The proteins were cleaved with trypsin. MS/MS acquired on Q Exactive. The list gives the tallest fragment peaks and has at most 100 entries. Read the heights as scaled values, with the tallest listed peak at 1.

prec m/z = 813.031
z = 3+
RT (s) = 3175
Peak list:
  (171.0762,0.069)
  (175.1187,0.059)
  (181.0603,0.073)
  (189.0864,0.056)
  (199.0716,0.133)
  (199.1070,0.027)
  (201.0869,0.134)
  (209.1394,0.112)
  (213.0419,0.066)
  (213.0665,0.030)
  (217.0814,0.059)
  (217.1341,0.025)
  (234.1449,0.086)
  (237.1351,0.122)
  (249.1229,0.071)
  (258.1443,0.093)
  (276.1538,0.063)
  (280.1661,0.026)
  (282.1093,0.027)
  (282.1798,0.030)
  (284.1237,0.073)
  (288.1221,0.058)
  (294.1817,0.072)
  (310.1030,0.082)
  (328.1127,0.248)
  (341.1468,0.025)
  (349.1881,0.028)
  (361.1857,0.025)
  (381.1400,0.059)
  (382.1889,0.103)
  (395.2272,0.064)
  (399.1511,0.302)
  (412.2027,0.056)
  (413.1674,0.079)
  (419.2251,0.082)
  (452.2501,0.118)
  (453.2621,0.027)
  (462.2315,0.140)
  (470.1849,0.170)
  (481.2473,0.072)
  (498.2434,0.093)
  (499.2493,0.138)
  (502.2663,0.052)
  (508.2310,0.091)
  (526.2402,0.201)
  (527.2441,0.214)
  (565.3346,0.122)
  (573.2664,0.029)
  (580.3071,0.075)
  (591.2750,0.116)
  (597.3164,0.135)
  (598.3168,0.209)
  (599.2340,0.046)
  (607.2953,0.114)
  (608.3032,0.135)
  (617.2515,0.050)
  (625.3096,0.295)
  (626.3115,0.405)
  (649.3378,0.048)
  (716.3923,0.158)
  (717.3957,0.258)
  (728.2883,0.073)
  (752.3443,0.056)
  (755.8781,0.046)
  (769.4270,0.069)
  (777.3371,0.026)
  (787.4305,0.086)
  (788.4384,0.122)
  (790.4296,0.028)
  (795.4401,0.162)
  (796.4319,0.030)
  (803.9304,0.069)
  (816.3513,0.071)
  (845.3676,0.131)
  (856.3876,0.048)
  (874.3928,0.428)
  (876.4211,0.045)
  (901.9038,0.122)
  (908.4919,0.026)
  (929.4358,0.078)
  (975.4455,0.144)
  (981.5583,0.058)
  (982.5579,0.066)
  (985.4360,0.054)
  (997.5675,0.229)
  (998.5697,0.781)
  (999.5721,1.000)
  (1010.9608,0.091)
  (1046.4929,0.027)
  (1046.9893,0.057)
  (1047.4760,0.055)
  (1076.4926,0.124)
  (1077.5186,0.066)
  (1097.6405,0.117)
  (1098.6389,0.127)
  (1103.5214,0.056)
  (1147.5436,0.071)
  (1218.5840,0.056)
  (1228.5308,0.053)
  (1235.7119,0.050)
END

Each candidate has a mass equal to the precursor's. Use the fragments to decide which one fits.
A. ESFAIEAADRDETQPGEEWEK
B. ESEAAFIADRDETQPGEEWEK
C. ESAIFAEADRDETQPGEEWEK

B
b and y ions that find a matching peak: 9 for A, 12 for B and 10 for C.

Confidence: very high
Annotation: 189.0864 (a2) | 199.0716 (b2-18) | 217.0814 (b2) | 258.1443 (y2-18) | 276.1538 (y2) | 284.1237 (int PGE) | 328.1127 (b3-18) | 399.1511 (b4-18) | 413.1674 (int PGEE) | 462.2315 (y3) | 470.1849 (b5-18) | 573.2664 (y4-18) | 591.2750 (y4) | 617.2515 (b6-18) | 728.2883 (int PGEEWE) | 752.3443 (y12^2) | 777.3371 (y6) | 845.3676 (y14^2) | 856.3876 (y7-18) | 874.3928 (y7) | 901.9038 (y15^2) | 975.4455 (y16^2) | 1010.9608 (y17^2) | 1046.4929 (y18^2) | 1046.9893 (y18^2+i)